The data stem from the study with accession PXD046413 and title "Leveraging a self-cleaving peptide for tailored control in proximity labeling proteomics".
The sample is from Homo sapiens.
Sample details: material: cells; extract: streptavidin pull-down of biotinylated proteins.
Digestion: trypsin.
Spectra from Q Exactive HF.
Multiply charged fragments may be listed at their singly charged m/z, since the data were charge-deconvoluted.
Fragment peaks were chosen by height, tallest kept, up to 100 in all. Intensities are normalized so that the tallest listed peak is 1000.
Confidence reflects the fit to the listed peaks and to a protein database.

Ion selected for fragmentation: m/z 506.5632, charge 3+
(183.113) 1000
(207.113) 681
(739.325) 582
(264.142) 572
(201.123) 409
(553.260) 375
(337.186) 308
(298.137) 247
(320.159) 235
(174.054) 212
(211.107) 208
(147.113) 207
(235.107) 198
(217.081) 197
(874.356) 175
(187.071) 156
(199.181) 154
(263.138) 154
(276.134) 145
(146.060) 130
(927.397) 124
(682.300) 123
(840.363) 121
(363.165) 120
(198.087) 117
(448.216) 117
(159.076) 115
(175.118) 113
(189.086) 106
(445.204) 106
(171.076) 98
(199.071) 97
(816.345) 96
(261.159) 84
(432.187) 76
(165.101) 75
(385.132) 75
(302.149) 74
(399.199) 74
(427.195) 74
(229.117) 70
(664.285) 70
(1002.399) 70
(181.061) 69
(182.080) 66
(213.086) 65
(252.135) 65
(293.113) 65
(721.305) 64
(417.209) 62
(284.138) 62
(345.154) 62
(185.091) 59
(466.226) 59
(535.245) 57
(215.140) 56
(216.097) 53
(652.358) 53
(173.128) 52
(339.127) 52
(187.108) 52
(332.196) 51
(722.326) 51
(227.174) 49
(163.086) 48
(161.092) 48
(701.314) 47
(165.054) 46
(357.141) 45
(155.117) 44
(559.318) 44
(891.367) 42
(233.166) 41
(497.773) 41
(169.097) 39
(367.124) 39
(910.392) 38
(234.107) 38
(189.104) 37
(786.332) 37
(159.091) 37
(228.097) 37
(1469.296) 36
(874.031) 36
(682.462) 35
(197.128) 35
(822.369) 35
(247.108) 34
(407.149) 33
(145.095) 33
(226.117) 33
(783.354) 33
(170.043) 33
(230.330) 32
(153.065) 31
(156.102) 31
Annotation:
| m/z | ion |
|---|---|
| 147.113 | y1 |
| 159.091 | Imm-W |
| 169.097 | y2++ |
| 201.123 | a2 |
| 211.107 | b2-H2O |
| 229.117 | b2 |
| 298.137 | b3-H2O |
| 320.159 | y2-NH3 |
| 337.186 | y2 |
| 345.154 | internal-SFQ-H2O |
| 363.165 | internal-SFQ |
| 445.204 | b4-H2O |
| 448.216 | y3-H2O |
| 466.226 | y3 |
| 535.245 | y4-H2O |
| 553.260 | y4 |
| 664.285 | y5-H2O |
| 682.300 | y5 |
| 721.305 | y6-H2O |
| 739.325 | y6 |
| 822.369 | y7-H2O |
| 840.363 | y7 |
| 910.392 | y8-NH3 |
| 927.397 | y8 |
Proposed peptide: EVSFQSTGESEW[Trp->Kynurenin]K - fairly high
Formula: C65H96N16O26
Calculated mass: 1516.6682 Da
Intensity explained: 35%
Bonds covered: 9 of 12
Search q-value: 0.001
Observed mass: 1516.668 Da
Stretches of unproven order: E1-V2, S3-Q5